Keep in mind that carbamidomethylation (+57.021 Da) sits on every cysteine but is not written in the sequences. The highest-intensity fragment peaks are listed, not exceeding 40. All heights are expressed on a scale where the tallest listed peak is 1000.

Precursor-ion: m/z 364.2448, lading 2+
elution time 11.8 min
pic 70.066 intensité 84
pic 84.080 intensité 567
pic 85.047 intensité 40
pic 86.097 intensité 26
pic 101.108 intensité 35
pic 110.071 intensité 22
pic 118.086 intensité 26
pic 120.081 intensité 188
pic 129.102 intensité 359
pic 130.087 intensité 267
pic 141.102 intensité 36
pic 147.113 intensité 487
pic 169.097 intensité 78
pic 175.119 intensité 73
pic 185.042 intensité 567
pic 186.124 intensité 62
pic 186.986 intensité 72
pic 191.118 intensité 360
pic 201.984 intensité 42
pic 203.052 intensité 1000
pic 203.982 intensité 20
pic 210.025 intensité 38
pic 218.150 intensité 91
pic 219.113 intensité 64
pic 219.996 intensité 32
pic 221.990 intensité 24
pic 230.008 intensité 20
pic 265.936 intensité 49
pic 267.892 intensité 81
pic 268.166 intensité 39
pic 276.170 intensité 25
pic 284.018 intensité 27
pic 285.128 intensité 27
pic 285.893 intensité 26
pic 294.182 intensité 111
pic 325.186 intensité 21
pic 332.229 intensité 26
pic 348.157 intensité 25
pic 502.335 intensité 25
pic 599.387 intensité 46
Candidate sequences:
1. KPAVGKK - fairly confident, 95%
Mods: none; Formula: C33H62N10O8; Calculated monoisotopic mass: 726.4752 Da; Intensity explained: 36%; Bonds covered: 4 of 6; Protein: Large ribosomal subunit protein uL4 (Rpl4, Q9D8E6); Precursor neutral mass: 726.475 Da; Order taken from the database: A3-V4, G5-K6
Ions assigned:
| m/z | ion |
|---|---|
| 70.066 | imm(P) |
| 84.080 | imm(K-NH3) |
| 101.108 | a1 |
| 129.102 | y1-H2O |
| 130.087 | y1-NH3 |
| 147.113 | y1 |
| 332.229 | y3 |
| 502.335 | y5 |
| 599.387 | y6 |

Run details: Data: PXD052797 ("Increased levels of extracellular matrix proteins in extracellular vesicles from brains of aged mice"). Sample source (organism): Mus musculus. The study asks how aging changes the amount and protein cargo of extracellular vesicles in the mouse brain. EV fractions were isolated from hemibrains of 4-, 12- and 22-month-old mice (6 per age, both sexes) and profiled by label-free proteomics. Conditions of this sample: strain: C57BL/6J; material: brain extracellular vesicles. Proteolysis was carried out with trypsin. Instrument | Q Exactive HF.